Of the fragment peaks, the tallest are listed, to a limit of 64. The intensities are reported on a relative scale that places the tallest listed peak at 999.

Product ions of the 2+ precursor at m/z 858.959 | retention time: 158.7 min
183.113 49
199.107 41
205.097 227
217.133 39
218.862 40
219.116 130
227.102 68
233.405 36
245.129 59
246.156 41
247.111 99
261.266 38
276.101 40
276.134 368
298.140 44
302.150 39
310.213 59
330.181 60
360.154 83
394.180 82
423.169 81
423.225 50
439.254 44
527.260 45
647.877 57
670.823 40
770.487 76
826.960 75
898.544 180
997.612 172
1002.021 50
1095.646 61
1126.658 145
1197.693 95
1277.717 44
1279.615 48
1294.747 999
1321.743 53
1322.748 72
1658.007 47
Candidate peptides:
#1 FGAM(ox)PAEVQNLLALAR	almost certain, 99%
Formula: C76H125N21O22S; Theoretical neutral mass: 1715.9029 Da; Backbone bonds with an ion: 9 of 15; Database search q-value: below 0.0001; Source protein: Transcription-repair-coupling factor (mfd, Q8KEN4); Position in protein: 1004-1019; Protein's organism: Chlorobaculum tepidum; Observed mass: 1715.903 Da; Order not fixed by the main ion series: F1-G2, N10-L14, A15-R16
Peak identities:
- 205.097: b2
- 246.156: y2
- 276.101: internal GAM(ox)
- 276.134: b3
- 298.140: internal PAE
- 423.169: b4
- 527.260: b6-CH4SO
- 647.877: y12²⁺
- 770.487: y7
- 826.960: parent-CH4SO²⁺
- 898.544: y8
- 997.612: y9
- 1126.658: y10
- 1197.693: y11
- 1277.717: y12-NH3
- 1294.747: y12

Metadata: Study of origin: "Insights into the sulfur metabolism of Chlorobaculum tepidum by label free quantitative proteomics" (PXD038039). Species of origin: Chlorobaculum tepidum TLS. Sample details: material: whole cell lysate; time: 40 hours post incubation. Digestion protease: trypsin. Fragmentation by HCD.